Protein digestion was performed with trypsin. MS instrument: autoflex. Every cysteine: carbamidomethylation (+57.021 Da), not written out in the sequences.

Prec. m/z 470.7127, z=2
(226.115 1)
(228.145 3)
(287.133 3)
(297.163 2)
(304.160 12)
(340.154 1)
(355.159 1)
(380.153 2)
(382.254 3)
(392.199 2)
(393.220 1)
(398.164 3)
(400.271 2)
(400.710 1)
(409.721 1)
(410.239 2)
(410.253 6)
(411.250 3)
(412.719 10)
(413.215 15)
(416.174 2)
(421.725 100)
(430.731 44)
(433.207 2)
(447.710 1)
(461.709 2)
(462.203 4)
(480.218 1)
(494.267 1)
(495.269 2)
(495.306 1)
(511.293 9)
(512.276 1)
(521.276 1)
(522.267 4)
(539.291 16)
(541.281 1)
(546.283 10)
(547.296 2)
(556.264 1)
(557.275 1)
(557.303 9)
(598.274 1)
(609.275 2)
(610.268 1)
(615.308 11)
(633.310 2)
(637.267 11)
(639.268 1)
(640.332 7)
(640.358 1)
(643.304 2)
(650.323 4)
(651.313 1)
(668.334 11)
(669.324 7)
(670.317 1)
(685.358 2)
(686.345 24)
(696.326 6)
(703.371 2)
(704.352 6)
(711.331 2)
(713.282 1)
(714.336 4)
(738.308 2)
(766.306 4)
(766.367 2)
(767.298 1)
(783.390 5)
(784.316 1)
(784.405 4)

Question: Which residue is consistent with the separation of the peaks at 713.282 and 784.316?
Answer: The spacing comes out at 71.034. That corresponds to alanine (A), residue mass 71.037.

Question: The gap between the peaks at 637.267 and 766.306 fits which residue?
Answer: The residue matching the gap of 129.039 is glutamate (E), residue mass 129.043.

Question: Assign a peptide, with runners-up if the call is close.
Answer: RAS[Phospho]LEER, probability 0.99

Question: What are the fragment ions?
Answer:
228.145 → b2
287.133 → y2-NH3
297.163 → b3-H3PO4
304.160 → y2
410.253 → b4-H3PO4
416.174 → y3-NH3
421.725 → prec-H3PO4++
433.207 → y3
461.709 → prec-H2O++
462.203 → prec-NH3++
539.291 → b5-H3PO4
546.283 → y4
609.275 → a5
615.308 → y5-H3PO4
637.267 → b5
668.334 → b6-H3PO4
686.345 → y6-H3PO4
713.282 → y5
738.308 → a6
766.306 → b6
767.298 → y6-NH3
784.316 → y6